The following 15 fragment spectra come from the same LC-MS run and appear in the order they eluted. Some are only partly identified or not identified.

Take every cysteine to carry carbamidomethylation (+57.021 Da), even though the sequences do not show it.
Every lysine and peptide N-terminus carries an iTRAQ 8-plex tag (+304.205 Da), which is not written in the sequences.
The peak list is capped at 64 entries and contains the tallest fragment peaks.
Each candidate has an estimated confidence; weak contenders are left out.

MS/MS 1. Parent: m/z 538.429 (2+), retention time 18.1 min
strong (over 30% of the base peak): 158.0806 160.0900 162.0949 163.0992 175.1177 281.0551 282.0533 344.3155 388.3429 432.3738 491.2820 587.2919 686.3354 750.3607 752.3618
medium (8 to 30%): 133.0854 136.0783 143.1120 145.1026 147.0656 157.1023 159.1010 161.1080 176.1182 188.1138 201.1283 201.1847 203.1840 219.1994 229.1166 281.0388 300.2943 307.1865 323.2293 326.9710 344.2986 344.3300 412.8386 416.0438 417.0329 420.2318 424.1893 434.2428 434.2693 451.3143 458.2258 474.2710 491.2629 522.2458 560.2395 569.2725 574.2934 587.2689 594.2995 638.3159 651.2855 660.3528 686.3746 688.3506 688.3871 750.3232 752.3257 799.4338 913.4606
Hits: unknown
Observed mass: 1074.843 Da

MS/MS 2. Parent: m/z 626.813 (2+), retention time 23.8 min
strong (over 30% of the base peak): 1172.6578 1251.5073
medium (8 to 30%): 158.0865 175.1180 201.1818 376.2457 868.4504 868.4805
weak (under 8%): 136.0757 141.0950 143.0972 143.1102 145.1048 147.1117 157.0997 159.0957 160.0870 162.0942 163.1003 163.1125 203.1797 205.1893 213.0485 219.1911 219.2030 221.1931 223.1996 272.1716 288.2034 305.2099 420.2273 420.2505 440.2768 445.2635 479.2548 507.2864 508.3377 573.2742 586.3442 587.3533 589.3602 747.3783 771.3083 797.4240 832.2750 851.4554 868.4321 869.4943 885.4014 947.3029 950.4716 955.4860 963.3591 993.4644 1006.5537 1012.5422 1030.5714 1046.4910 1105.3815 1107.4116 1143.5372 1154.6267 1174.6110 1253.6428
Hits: unknown
Observed mass: 1251.611 Da

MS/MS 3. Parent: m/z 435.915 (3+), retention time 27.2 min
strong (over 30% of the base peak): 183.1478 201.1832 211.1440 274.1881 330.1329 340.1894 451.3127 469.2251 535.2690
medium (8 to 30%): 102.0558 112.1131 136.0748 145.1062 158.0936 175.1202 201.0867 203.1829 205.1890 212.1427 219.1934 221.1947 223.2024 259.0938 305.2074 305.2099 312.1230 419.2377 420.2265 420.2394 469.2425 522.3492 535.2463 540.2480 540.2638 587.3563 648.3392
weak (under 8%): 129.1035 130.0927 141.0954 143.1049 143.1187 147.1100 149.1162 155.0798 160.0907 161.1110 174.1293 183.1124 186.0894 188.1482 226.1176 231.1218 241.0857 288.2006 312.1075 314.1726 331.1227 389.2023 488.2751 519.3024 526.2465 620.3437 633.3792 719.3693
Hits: unknown
Observed mass: 1304.723 Da

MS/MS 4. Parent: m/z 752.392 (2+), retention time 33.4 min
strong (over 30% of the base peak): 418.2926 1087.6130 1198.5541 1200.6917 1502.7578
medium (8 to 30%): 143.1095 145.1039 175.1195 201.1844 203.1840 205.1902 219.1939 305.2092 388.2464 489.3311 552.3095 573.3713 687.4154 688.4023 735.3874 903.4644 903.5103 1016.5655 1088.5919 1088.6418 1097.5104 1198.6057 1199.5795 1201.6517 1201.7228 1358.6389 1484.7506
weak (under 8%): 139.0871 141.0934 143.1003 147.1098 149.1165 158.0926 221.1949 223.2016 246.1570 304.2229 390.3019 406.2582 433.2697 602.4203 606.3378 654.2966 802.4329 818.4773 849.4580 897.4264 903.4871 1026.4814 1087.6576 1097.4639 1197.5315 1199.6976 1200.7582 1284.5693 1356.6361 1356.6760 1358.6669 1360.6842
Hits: none found
Observed mass: 1502.769 Da
Part of the spectrum fits: IALTDNTLIAR, charge 2, m/z 752.95; its peaks: y1+ 175.1195, y2+ 246.1570, b2+ 489.3311, y5+ 573.3713, b3+ 602.4203, y6+ 687.4154, y8+ 903.4871, y10+ 1087.6130

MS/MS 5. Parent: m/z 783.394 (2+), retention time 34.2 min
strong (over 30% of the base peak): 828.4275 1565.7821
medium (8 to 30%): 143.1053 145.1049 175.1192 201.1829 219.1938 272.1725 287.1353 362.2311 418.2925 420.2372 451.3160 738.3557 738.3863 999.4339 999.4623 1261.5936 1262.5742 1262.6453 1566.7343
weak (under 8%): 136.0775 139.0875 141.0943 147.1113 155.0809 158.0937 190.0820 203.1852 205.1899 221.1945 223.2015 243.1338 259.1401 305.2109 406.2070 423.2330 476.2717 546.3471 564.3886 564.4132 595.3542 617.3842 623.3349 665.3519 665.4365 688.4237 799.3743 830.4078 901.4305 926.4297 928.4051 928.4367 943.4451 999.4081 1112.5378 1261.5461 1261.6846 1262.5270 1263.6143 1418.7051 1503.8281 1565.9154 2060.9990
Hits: none found
Observed mass: 1564.773 Da

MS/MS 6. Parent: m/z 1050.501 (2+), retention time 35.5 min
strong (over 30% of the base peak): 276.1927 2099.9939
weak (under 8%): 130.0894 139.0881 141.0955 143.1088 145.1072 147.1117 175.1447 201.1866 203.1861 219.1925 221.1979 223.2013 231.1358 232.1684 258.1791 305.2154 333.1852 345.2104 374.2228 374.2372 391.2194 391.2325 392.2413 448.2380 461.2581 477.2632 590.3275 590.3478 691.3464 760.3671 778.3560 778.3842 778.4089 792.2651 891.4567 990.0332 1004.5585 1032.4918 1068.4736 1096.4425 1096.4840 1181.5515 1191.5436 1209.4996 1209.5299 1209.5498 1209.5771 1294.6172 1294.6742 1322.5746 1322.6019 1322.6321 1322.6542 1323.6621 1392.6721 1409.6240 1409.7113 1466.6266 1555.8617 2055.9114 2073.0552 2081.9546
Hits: unknown
Observed mass: 2098.987 Da

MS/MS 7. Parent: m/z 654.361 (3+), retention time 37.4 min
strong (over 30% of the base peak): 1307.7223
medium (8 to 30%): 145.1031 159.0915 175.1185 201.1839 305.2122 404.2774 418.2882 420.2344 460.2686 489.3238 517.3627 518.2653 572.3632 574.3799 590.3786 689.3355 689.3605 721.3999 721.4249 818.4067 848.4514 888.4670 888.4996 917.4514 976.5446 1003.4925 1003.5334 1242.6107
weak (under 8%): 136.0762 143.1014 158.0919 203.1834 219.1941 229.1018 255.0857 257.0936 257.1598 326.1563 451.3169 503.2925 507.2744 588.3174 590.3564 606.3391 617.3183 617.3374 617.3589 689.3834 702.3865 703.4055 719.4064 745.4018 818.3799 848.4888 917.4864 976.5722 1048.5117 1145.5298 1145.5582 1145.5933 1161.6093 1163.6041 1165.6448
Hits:
- DSVLEWVRNVVANR: 0.70
Observed mass: 1960.061 Da
Ion assignments:
  158.0919 y1-NH3+
  159.0915 W immonium
  175.1185 y1+
  305.2122 cleaved tag
  420.2344 b1+
  507.2744 b2+
  606.3391 b3+
  702.3865 b9++
  719.4064 y12-NH3++
  848.4514 b5+
Looks chimeric with: LATMPPMVEGEGLASR, charge 3, m/z 655.01; its peaks: y5+ 503.2925, b3+ 590.3786, y7+ 689.3605, b4+ 721.4249, y10+ 1048.5117, y11+ 1145.5582, y12+ 1242.6107

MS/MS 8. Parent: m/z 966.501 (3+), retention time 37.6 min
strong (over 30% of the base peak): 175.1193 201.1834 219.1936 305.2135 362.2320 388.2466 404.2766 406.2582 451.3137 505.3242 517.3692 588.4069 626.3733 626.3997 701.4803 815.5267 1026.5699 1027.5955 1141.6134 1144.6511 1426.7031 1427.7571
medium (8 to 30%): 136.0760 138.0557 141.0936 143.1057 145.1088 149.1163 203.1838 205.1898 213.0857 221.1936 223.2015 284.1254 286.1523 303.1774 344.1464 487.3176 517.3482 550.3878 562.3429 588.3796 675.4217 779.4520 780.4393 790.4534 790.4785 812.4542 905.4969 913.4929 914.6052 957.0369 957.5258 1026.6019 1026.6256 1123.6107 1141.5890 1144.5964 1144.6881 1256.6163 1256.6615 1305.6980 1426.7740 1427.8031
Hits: no reliable match
Observed mass: 2896.481 Da

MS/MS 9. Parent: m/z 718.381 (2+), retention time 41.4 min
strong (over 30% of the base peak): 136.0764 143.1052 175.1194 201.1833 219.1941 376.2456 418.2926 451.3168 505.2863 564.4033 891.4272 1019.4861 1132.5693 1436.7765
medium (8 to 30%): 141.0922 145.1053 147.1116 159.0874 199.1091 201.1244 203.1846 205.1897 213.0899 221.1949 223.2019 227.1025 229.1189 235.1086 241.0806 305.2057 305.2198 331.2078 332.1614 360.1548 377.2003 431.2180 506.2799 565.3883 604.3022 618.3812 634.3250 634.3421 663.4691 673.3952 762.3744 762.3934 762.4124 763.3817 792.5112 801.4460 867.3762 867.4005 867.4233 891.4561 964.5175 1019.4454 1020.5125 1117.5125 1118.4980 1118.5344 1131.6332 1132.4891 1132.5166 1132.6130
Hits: no peptide assigned
Observed mass: 1434.747 Da

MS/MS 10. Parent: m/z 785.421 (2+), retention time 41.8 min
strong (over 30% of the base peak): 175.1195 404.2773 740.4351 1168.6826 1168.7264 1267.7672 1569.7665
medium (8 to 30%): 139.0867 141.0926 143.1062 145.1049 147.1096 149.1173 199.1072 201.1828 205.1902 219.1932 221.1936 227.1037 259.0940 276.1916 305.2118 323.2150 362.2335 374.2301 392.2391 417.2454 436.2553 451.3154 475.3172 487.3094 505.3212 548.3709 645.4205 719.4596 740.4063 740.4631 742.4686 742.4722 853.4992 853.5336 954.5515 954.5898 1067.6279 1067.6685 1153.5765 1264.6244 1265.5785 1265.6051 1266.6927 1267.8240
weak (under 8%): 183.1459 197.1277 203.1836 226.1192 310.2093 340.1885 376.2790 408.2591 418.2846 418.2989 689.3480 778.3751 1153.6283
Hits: no confident match
Observed mass: 1568.827 Da

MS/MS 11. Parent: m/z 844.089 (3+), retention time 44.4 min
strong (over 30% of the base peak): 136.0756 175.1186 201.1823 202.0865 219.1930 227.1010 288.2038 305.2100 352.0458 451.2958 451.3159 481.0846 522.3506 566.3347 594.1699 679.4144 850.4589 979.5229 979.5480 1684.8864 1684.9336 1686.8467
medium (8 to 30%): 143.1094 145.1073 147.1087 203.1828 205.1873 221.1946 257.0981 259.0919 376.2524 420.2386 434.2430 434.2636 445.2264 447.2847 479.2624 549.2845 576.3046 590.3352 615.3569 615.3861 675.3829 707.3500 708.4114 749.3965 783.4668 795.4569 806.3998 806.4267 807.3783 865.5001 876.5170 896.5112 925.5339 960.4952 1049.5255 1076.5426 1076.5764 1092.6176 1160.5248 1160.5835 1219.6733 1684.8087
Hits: none found
Observed mass: 2529.245 Da

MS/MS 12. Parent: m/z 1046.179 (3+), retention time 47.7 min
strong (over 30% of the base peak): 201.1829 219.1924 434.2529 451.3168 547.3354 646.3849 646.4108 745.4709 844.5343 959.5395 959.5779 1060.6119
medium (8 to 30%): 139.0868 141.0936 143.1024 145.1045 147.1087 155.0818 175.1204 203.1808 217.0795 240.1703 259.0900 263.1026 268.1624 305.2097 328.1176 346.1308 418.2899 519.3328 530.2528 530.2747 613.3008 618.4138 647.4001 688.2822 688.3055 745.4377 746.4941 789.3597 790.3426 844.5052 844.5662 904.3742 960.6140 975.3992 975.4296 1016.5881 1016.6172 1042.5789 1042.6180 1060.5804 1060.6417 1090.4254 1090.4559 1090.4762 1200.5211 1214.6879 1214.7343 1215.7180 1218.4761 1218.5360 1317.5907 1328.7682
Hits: no peptide assigned
Observed mass: 3135.515 Da

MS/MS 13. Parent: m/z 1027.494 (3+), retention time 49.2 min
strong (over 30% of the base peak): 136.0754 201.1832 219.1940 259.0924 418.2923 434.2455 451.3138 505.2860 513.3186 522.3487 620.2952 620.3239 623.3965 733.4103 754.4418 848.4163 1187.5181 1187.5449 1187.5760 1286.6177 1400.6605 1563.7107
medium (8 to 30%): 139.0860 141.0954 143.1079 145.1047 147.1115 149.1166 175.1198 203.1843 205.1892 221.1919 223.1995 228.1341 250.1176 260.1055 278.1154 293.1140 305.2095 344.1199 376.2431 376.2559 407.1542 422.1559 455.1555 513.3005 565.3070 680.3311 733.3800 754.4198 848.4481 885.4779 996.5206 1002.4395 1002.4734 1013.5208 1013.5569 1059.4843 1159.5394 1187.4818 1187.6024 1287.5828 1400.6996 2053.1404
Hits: no confident match
Observed mass: 3079.460 Da

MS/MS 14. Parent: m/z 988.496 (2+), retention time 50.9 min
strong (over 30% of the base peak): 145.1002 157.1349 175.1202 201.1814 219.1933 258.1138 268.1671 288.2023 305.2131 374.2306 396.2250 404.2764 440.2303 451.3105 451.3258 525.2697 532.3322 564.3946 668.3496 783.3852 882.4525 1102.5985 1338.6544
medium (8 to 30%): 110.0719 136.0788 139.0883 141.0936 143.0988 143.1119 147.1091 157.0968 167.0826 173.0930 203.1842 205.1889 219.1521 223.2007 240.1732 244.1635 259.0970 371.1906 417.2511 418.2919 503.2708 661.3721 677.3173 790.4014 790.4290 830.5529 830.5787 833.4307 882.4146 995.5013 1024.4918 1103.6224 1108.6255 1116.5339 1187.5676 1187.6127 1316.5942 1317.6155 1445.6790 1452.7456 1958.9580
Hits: no peptide assigned
Observed mass: 1974.977 Da

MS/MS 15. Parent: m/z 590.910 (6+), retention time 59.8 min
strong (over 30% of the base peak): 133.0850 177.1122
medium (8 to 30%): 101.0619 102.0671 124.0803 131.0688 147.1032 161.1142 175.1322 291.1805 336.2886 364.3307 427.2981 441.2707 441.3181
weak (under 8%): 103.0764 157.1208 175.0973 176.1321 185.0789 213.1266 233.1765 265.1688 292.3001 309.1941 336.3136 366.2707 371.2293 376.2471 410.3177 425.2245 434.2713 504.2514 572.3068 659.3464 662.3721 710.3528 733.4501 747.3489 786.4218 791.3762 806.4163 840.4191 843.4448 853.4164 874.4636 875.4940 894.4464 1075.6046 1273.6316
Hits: no confident match
Observed mass: 3539.416 Da

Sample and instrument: Sample species: Felis catus. Conditions of this sample: time: 7 days post-infection. Peptides were generated by digestion with trypsin. The peptides were measured on TripleTOF 5600.